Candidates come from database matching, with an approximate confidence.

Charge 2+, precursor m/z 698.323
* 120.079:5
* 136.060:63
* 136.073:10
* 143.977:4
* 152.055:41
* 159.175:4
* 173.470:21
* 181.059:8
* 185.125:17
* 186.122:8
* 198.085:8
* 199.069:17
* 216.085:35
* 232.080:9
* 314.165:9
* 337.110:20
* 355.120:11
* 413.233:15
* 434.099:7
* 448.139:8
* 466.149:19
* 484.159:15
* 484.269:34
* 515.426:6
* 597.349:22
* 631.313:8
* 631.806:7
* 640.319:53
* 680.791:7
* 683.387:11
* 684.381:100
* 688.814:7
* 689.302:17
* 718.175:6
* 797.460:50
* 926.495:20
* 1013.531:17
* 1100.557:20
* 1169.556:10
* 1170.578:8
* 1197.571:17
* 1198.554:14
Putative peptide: QS(+79.97)SSEISLAVER(+10.01) [low, 60%]; alternatively QSS(+79.97)SEISLAVER(+10.01) [low, 40%]
Protein: Protein PRRC2A (PRRC2A, P48634) | Protein's organism: Homo sapiens | Neutral mass: 1394.631 Da
Peak annotations, assuming the first:
y1	185.125
b2-H3PO4	198.085
y2	314.165
y3	413.233
y4	484.269
y5	597.349
y6	684.381
precursor-H2O++	689.302
y7	797.460
y8	926.495
y9	1013.531
y10	1100.557

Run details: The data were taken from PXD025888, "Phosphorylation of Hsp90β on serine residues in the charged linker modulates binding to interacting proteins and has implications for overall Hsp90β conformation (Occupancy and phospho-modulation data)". Organism(s): Homo sapiens. These spectra were measured on Orbitrap Fusion.